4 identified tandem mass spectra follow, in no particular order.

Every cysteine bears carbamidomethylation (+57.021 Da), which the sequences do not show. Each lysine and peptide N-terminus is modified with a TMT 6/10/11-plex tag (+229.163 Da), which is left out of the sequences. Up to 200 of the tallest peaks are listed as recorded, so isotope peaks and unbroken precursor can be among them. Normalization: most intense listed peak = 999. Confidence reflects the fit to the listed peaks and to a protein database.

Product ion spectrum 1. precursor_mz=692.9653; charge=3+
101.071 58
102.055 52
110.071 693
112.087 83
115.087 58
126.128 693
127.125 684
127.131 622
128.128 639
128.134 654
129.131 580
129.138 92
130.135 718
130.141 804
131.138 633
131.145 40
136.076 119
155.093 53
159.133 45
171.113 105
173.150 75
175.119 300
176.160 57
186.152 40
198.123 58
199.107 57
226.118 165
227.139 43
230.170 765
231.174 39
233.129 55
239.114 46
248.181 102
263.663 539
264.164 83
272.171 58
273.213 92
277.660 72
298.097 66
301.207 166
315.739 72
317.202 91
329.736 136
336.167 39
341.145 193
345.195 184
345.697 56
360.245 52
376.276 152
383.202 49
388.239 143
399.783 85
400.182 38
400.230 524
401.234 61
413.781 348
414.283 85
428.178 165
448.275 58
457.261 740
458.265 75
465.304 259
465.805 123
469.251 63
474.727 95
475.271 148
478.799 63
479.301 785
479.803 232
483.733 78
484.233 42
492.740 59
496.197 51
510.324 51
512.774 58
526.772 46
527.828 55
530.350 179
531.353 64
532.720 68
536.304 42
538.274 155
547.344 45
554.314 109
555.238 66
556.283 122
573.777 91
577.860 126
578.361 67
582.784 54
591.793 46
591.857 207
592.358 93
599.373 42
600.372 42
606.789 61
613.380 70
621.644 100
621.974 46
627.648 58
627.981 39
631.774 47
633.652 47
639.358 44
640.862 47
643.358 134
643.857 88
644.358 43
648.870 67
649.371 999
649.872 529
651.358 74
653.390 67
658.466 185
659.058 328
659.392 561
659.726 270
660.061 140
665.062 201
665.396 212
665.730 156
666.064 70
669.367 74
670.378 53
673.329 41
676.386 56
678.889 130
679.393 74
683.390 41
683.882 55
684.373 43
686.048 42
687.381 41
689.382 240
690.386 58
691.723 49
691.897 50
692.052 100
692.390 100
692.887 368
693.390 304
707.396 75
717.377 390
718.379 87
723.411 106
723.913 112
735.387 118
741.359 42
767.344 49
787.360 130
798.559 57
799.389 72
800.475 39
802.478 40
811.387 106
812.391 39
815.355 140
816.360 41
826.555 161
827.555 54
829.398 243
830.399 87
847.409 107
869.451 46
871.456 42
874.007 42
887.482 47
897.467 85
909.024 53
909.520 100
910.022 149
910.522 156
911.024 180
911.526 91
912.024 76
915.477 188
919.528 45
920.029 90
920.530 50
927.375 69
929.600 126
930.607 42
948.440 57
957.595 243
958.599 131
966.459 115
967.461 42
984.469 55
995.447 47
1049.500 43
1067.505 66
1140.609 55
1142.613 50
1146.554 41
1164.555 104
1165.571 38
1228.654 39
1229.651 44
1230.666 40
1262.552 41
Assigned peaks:
  175.119 y1 +R
  400.230 y3 +PQ
  767.344 y6 +LSS[+79.9663]
  927.375 y7 +C
  532.720 y8(2+) +H
  631.774 y10(2+) +PT
  317.202 b1 +S
  388.239 b2 +A
  555.238 b3 +S[+79.9663]
  815.355 b5 +PY
  383.202 y3-NH3
  469.251 y4-H3PO4
  556.283 y5-H3PO4
  669.367 y6-H3PO4
  829.398 y7-H3PO4
  966.459 y8-H3PO4
  483.733 y8-H3PO4(2+)
  1067.505 y9-H3PO4
  1164.555 y10-H3PO4
  582.784 y10-H3PO4(2+)
  457.261 b3-H3PO4
  554.314 b4-H3PO4
  717.377 b5-H3PO4
  915.477 b7-H3PO4
  995.447 b7-H2O
  526.772 b8-H3PO4(2+)
  606.789 b9-H3PO4(2+)
  360.245 a2
  787.360 a5
  336.167 int. PTH
  496.197 int. PTHC
  101.071 immonium Q
  110.071 immonium H
  112.087 immonium R-NH3
  136.076 immonium Y
  230.170 tag ion
  126.128 tag reporter
  127.125 tag reporter
  127.131 tag reporter
  128.128 tag reporter
  128.134 tag reporter
  129.131 tag reporter
  129.138 tag reporter
  130.135 tag reporter
  130.141 tag reporter
  131.138 tag reporter
  131.145 tag reporter
  231.174 tag ion+i
  401.234 y3+i
  458.265 b3-H3PO4+i
  484.233 y8-H3PO4(2+)+i
  718.379 b5-H3PO4+i
  816.360 b5+i
  830.399 y7-H3PO4+i
  967.461 y8-H3PO4+i
Proposed sequence: SAS[+79.9663]PYPTHCLSS[+79.9663]PQR
Certainty: 95%

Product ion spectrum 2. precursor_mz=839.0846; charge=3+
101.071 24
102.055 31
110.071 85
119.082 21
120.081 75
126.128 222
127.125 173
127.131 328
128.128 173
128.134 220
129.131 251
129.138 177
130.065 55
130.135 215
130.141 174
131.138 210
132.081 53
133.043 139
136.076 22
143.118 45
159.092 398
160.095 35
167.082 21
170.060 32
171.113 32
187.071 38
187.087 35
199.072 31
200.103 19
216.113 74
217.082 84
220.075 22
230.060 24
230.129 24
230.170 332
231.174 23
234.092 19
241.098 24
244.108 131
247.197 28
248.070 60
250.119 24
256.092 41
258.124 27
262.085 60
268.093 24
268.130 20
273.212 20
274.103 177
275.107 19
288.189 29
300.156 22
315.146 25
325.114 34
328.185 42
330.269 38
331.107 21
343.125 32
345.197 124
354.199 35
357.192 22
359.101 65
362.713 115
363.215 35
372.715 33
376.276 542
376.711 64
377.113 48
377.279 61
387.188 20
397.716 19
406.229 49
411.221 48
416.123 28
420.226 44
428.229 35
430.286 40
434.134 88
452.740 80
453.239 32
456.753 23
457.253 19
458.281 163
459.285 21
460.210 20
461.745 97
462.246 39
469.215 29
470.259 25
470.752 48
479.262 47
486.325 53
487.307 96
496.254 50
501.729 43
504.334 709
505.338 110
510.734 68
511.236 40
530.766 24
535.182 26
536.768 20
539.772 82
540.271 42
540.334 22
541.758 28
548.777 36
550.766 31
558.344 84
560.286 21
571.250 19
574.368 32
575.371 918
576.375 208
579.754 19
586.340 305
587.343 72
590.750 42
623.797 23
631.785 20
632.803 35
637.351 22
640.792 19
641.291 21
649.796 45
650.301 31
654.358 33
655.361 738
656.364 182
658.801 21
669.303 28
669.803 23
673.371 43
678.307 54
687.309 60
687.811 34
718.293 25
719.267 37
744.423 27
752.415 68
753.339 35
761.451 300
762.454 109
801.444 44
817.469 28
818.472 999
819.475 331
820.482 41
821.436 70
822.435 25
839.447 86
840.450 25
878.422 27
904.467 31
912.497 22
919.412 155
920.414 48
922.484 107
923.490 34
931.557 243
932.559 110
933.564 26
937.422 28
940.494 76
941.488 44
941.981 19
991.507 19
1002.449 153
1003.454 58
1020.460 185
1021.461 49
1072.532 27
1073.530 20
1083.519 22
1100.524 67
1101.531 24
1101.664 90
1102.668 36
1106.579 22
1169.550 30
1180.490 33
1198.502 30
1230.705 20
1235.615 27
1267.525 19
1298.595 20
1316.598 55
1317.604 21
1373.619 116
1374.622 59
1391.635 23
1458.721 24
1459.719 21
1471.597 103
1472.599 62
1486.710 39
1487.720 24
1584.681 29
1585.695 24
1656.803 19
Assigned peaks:
  376.276 y1 +K
  504.334 y2 +Q
  575.371 y3 +A
  288.189 y3(2+)
  761.451 y4 +W
  818.472 y5 +G
  931.557 y6 +L
  1101.664 y8 +GL
  1230.705 y9 +E
  345.197 b1 +D
  458.281 b2 +L
  586.340 b3 +Q
  753.339 b4 +S[+79.9663]
  937.422 b6 +PS
  1198.502 b8 +TC
  1471.597 b11 +SEG
  1584.681 b12 +L
  486.325 y2-H2O
  487.307 y2-NH3
  744.423 y4-NH3
  372.715 y4-NH3(2+)
  801.444 y5-NH3
  655.361 b4-H3PO4
  752.415 b5-H3PO4
  919.412 b6-H2O
  940.494 b7-H3PO4
  1020.460 b7-H2O
  1100.524 b8-H3PO4
  1180.490 b8-H2O
  1267.525 b9-H2O
  1316.598 b10-H3PO4
  1373.619 b11-H3PO4
  1486.710 b12-H3PO4
  1656.803 b14-H3PO4
  430.286 a2
  558.344 a3
  143.118 int. GL-CO
  171.113 int. GL
  187.071 int. EG
  199.072 int. SE-H2O
  200.103 int. AQ
  216.113 int. GW-CO
  217.082 int. SE
  220.075 int. CS-CO
  230.060 int. CS-H2O
  230.129 int. WA-CO
  234.092 int. TC-CO
  244.108 int. GW
  248.070 int. CS
  256.092 int. SEG-H2O
  258.124 int. WA
  262.085 int. TC
  274.103 int. SEG
  300.156 int. EGL
  315.146 int. GWA
  357.192 int. LGW
  359.101 int. CSE-H2O
  377.113 int. CSE
  387.188 int. SEGL
  428.229 int. LGWA
  434.134 int. CSEG
  101.071 immonium Q
  102.055 immonium E
  133.043 immonium C(cam)
  159.092 immonium W
  230.170 tag ion
  126.128 tag reporter
  127.125 tag reporter
  127.131 tag reporter
  128.128 tag reporter
  128.134 tag reporter
  129.131 tag reporter
  129.138 tag reporter
  130.135 tag reporter
  130.141 tag reporter
  131.138 tag reporter
  160.095 immonium W+i
  231.174 tag ion+i
  275.107 int. SEG+i
  377.279 y1+i
  459.285 b2+i
  505.338 y2+i
  576.375 y3+i
  587.343 b3+i
  656.364 b4-H3PO4+i
  762.454 y4+i
  819.475 y5+i
  820.482 y5+2i
  920.414 b6-H2O+i
  932.559 y6+i
  933.564 y6+2i
  1021.461 b7-H2O+i
  1101.531 b8-H3PO4+i
  1102.668 y8+i
  1317.604 b10-H3PO4+i
  1374.622 b11-H3PO4+i
  1472.599 b11+i
  1487.720 b12-H3PO4+i
  1585.695 b12+i
Proposed sequence: DLQS[+79.9663]PSTCSEGLLGWAQK
Certainty: 99%

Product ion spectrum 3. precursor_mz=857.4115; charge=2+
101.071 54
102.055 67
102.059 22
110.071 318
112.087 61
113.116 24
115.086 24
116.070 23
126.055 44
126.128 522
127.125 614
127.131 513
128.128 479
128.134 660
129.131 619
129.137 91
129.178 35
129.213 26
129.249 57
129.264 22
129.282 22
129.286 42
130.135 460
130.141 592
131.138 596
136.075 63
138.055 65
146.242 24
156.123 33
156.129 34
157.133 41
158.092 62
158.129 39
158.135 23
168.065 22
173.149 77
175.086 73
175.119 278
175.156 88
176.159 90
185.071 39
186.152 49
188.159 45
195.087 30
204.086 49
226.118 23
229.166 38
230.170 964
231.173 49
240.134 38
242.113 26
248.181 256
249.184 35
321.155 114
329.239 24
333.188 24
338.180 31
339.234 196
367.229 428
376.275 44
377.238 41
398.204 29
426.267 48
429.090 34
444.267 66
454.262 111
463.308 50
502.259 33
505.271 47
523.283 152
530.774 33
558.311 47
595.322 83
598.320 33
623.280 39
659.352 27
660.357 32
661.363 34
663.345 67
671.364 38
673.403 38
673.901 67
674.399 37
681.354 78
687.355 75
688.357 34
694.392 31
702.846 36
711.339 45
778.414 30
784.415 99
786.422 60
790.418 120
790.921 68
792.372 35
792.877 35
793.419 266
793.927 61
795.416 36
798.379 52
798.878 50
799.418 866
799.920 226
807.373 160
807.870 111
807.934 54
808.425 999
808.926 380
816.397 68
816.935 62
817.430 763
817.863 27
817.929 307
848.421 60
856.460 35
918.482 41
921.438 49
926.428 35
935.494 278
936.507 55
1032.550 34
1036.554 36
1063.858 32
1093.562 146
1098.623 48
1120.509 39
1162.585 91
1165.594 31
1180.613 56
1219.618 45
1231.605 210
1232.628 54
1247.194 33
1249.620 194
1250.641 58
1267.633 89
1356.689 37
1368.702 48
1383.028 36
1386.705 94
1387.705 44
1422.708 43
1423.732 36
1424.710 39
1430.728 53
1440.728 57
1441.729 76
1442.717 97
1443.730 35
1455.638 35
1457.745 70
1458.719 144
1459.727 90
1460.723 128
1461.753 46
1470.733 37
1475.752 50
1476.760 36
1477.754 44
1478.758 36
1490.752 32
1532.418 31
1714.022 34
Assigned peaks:
  175.119 y1 +R
  338.180 y2 +Y
  595.322 y5 +GSL
  694.392 y6 +V
  935.494 y9 +PGS
  1093.562 y11 +GT
  367.229 b1 +H
  454.262 b2 +S
  158.092 y1-NH3
  321.155 y2-NH3
  1162.585 y12-H3PO4
  1249.620 y13-H3PO4
  523.283 b3-H3PO4
  681.354 b5-H3PO4
  623.280 b11-H2O(2+)
  1441.729 b13-H3PO4
  339.234 a1
  426.267 a2
  808.425 p-H3PO4(2+)
  242.113 int. PGS
  398.204 int. PGSVG
  110.071 immonium H
  112.087 immonium R-NH3
  136.075 immonium Y
  230.170 tag ion
  126.128 tag reporter
  127.125 tag reporter
  127.131 tag reporter
  128.128 tag reporter
  128.134 tag reporter
  129.131 tag reporter
  129.137 tag reporter
  130.135 tag reporter
  130.141 tag reporter
  131.138 tag reporter
  231.173 tag ion+i
  808.926 p-H3PO4(2+)+i
Proposed sequence: HSS[+79.9663]GTPGSVGSLYR
Certainty: 98%

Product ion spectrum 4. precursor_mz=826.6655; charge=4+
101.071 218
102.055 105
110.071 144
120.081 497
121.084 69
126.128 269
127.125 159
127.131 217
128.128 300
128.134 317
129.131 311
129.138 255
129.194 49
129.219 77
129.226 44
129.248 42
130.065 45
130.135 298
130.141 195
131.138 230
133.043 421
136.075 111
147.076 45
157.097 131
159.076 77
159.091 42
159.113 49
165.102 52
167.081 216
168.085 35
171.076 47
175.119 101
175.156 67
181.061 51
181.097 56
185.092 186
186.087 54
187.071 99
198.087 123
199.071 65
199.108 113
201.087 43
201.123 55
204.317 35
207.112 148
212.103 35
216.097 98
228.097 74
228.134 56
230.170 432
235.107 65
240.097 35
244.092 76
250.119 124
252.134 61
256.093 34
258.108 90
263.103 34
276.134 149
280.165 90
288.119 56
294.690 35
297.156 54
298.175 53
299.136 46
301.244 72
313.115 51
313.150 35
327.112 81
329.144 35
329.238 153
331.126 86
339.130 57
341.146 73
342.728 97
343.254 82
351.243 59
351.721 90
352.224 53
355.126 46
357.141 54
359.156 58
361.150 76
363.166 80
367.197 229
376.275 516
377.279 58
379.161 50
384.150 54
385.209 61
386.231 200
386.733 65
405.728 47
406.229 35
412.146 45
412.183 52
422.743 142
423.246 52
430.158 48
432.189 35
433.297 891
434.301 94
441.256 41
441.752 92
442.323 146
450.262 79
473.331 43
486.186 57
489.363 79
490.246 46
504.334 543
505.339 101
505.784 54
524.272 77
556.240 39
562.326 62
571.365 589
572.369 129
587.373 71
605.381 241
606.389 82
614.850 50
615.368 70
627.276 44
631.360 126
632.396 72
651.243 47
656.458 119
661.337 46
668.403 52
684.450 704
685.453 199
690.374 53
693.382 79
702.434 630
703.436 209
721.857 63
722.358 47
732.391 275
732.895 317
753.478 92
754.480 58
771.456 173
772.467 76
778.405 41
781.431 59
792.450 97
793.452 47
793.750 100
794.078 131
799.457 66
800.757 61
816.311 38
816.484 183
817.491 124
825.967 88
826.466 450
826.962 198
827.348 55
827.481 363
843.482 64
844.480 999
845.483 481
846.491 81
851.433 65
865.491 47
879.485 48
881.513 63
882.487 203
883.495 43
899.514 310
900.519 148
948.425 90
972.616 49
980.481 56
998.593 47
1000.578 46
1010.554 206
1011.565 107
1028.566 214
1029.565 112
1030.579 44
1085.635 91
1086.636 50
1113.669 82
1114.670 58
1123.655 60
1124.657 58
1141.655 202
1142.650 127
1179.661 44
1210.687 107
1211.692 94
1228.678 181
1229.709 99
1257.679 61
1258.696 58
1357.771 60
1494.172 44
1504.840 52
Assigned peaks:
  376.275 y1 +K
  433.297 y2 +G
  504.334 y3 +A
  605.381 y4 +T
  702.434 y5 +P
  351.721 y5(2+)
  329.238 b1 +V
  442.323 b2 +L
  571.365 b3 +E
  684.450 b4 +L
  844.480 b5 +C
  1028.566 b7 +PS
  1141.655 b8 +I
  1228.678 b9 +S
  587.373 y4-H2O
  771.456 y6-H3PO4
  386.231 y6-H3PO4(2+)
  899.514 y7-H3PO4
  450.262 y7-H3PO4(2+)
  490.246 y7-H2O(2+)
  1010.554 b7-H2O
  301.244 a1
  656.458 a4
  816.484 a5
  157.097 int. PS-CO
  159.076 int. TG
  167.081 int. PS-H2O
  181.097 int. PT-H2O
  185.092 int. PS
  187.071 int. GE
  198.087 int. QS-H2O
  199.108 int. PT
  201.087 int. EA
  201.123 int. SI
  207.112 int. SF-CO
  216.097 int. QS
  228.134 int. VQ
  235.107 int. SF
  240.097 int. GEA-H2O
  244.092 int. AGD
  258.108 int. GEA
  276.134 int. FQ
  280.165 int. PSI-H2O
  288.119 int. TGE
  298.175 int. PSI
  331.126 int. AGDS
  359.156 int. TGEA
  363.166 int. SFQ
  385.209 int. PSIS
  101.071 immonium Q
  102.055 immonium E
  120.081 immonium F
  133.043 immonium C(cam)
  230.170 tag ion
  126.128 tag reporter
  127.125 tag reporter
  127.131 tag reporter
  128.128 tag reporter
  128.134 tag reporter
  129.131 tag reporter
  129.138 tag reporter
  130.135 tag reporter
  130.141 tag reporter
  131.138 tag reporter
  121.084 immonium F+i
  168.085 int. PS-H2O+i
  352.224 y5(2+)+i
  377.279 y1+i
  386.733 y6-H3PO4(2+)+i
  434.301 y2+i
  505.339 y3+i
  572.369 b3+i
  606.389 y4+i
  685.453 b4+i
  703.436 y5+i
  817.491 a5+i
  845.483 b5+i
  846.491 b5+2i
  900.519 y7-H3PO4+i
  1011.565 b7-H2O+i
  1029.565 b7+i
  1142.650 b8+i
Proposed sequence: VLELCPSISFQSTGEAGDSVQS[+79.9663]PTAGK
Certainty: 99%

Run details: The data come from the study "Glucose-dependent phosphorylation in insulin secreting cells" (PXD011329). Species sampled: Rattus norvegicus. Digested with trypsin. Acquired on LTQ Orbitrap Elite.